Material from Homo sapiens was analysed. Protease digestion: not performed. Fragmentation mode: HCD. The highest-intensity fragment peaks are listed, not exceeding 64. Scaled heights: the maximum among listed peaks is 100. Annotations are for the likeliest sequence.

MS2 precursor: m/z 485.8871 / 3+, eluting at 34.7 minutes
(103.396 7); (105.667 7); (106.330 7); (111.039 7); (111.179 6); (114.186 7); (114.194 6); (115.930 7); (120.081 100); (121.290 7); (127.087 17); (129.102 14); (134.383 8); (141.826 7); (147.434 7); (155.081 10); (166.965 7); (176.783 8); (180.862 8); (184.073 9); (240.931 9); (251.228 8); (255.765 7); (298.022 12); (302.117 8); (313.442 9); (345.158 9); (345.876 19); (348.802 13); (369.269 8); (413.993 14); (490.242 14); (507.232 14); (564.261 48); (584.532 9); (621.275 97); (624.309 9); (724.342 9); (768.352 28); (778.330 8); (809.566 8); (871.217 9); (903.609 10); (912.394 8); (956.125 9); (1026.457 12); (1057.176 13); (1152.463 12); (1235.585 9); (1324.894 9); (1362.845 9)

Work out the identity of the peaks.
y4 507.232, y5 +G 564.261, y6 +G 621.275, y7 +F 768.352, y10 +SGN 1026.457, b2 +GP 155.081, b3 +M[Oxidation] 302.117, b7-CH4SO 624.309, a2 127.087, Imm-F 120.081

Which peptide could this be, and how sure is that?
GPM[Oxidation]KSGNFGGSRNM
P(correct): 99%

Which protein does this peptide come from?
Heterogeneous nuclear ribonucleoproteins A2/B1 (HNRNPA2B1, P22626), residues 314 to 327.